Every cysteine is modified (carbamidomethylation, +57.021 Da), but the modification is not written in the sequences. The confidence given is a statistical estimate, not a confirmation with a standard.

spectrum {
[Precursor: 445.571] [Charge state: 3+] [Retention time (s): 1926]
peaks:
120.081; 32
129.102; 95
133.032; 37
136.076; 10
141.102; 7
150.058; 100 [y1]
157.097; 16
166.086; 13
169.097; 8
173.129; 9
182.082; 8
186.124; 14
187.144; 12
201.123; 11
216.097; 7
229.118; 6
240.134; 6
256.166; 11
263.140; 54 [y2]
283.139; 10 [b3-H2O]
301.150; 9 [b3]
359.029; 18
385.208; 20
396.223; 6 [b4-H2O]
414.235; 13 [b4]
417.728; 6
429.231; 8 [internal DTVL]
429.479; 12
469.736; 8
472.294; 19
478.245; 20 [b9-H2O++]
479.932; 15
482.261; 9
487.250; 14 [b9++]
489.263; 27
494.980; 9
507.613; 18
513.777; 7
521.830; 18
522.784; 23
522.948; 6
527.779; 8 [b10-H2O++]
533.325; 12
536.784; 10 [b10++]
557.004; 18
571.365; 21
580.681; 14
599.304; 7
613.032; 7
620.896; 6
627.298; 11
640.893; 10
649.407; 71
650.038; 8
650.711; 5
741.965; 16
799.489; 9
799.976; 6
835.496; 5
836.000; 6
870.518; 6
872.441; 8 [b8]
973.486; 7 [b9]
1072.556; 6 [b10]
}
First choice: DGKLKSQDTVLM [firm]
Mods: none
Elemental formula: C56H99N15O20S
Matched intensity: 27%
Bonds covered: 6 of 11
Source protein: Pre-rRNA-processing protein TSR1 homolog (TSR1, Q2NL82)
Protein's organism: Homo sapiens
Neutral mass: 1333.691 Da
Specificity: one end was not made by the enzyme
Order taken from the database: D1-K3, K5-D8

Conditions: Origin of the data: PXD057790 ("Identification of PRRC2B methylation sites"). The sample was obtained from Homo sapiens. Sample details: strain: HEK 293T; extract: chymotrypsin digest. The peptides come from proteins digested with chymotrypsin. Fragmentation by HCD; spectra measured on Q Exactive.